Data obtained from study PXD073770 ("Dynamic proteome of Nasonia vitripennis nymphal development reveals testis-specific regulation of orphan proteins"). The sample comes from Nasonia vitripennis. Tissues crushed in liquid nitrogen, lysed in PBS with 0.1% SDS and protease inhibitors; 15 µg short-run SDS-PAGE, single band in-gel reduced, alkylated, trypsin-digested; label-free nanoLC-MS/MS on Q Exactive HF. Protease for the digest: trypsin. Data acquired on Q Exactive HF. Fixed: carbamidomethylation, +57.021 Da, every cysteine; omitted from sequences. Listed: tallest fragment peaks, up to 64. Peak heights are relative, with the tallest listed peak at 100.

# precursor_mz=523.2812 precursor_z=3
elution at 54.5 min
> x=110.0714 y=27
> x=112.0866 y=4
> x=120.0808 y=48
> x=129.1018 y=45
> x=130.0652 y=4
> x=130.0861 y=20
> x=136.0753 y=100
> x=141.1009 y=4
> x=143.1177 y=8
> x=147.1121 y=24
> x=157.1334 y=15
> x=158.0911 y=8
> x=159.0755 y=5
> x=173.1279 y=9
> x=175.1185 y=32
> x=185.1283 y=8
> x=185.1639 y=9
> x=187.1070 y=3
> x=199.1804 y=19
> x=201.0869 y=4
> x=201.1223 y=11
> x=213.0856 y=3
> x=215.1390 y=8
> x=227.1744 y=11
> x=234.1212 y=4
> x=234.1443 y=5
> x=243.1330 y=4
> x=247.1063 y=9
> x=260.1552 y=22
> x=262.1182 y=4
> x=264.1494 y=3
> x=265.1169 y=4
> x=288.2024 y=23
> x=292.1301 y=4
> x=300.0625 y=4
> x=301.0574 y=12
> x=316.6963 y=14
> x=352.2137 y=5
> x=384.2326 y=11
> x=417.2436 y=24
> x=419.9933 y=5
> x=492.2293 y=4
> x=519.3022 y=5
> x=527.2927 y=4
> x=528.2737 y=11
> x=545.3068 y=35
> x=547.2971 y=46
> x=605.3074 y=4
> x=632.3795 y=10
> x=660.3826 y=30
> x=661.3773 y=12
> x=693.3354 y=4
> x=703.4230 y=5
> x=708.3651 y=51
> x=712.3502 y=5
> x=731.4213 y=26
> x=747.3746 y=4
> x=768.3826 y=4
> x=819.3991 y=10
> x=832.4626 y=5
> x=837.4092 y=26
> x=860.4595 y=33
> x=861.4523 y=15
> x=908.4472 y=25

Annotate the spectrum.
m/z 175.1185: y1 +R
m/z 288.2024: y2 +L
m/z 417.2436: y3 +E
m/z 545.3068: y4 +Q
m/z 708.3651: y5 +Y
m/z 837.4092: y6 +E
m/z 908.4472: y7 +A
m/z 384.2326: b3 +IRN
m/z 547.2971: b4 +Y
m/z 660.3826: b5 +L
m/z 731.4213: b6 +A
m/z 860.4595: b7 +E
m/z 158.0911: y1-NH3
m/z 527.2927: y4-H2O
m/z 528.2737: y4-NH3
m/z 264.1494: y4-H2O^2+
m/z 819.3991: y6-H2O
m/z 519.3022: a4
m/z 703.4230: a6
m/z 832.4626: a7
m/z 157.1334: int. LA-CO
m/z 185.1283: int. LA
m/z 201.0869: int. AE
m/z 215.1390: int. EL-CO
m/z 243.1330: int. EL
m/z 292.1301: int. YQ
m/z 112.0866: immonium R-NH3
m/z 136.0753: immonium Y

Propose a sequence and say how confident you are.
IRNYLAEYQELR, 99%

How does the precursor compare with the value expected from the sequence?
The computed m/z is 523.2791; the error is therefore +4.0 ppm.